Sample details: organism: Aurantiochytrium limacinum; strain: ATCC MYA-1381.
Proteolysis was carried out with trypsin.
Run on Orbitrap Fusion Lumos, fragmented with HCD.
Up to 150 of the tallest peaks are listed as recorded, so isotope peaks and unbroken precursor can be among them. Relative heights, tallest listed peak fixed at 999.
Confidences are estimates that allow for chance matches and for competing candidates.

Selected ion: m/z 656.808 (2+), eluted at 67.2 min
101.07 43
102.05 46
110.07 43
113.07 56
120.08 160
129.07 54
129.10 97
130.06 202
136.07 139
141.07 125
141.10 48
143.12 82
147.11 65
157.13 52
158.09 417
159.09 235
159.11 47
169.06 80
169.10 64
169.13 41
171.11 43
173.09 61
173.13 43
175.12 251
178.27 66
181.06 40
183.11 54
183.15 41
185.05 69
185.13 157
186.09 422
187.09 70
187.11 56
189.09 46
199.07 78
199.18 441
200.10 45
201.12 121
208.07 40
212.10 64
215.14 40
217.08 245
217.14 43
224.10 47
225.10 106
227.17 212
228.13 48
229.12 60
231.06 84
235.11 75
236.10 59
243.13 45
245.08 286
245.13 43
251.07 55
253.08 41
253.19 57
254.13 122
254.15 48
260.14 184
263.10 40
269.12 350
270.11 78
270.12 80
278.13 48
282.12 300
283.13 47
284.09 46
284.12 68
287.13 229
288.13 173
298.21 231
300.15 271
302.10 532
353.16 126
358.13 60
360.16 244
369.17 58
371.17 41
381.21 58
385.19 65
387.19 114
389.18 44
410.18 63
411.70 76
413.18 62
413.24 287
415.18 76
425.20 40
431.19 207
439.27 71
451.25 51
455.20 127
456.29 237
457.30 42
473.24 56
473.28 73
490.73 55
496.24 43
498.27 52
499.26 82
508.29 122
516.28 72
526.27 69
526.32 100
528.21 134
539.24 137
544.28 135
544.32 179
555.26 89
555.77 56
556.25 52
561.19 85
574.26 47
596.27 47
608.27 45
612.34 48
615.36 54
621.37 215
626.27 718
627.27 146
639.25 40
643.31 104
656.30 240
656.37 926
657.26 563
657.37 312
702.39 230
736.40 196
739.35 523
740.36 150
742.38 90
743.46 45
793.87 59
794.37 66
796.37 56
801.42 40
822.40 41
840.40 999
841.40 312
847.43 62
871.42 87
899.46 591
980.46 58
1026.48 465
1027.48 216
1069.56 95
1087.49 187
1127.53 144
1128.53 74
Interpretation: NATWTLSNFCR
Probability correct: 99%
Formula: C57H85N17O17S
Explained intensity: 33%
Precursor neutral mass: 1311.601 Da
Peak annotations: 840.40 y7, 626.27 y5, 739.35 y6, 1026.48 y8, 186.09 b2, 158.09 a2, 269.12 b3-H2O, 841.40 y7 iso1, 175.12 y1, 159.09 imm W, 287.13 b3, 1027.48 y8 iso1, 120.08 imm F, 740.36 y6 iso1, 627.27 y5 iso1, 1127.53 y9, 539.24 y4, 455.20 b4-H2O, 555.26 y9-H2O(2+), 169.06 b2-NH3, 270.11 b3-NH3, 411.70 y7-H2O(2+), 1128.53 y9 iso1, 555.77 y9-H2O(2+) iso1, 556.25 b5-H2O, 278.13 y2, 574.26 b5, 389.18 TWT internal, 822.40 y7-H2O, 371.17 TWT-H2O internal, 425.20 y3